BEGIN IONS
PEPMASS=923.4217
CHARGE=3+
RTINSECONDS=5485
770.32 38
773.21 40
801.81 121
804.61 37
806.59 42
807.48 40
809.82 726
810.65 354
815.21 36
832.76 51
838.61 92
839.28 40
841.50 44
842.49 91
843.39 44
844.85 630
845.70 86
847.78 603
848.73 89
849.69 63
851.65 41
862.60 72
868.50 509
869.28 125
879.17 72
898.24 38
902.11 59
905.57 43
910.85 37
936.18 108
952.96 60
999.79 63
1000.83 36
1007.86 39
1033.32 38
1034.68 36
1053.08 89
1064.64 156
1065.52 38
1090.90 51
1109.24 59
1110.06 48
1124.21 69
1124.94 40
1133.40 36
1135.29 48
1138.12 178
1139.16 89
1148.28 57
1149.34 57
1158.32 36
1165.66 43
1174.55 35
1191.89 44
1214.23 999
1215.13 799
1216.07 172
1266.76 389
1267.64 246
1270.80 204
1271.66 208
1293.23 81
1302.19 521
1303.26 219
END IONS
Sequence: AGAEGSSNVFSMFDQTQIQEFKEAF
Probability: 0.80
Neutral mass: 2767.243 Da
Ion assignments: y6 (770.32), b9 (773.21), b18^2 (936.18), b20^2 (1064.64), b21^2 (1138.12), b23^2 (1266.76), b24^2 (1302.19), b24-H2O^2 (1293.23)

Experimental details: Enzyme used for proteolysis: trypsin. The fragments were produced by CID. Expect fragment mass errors of up to 0.5 m/z.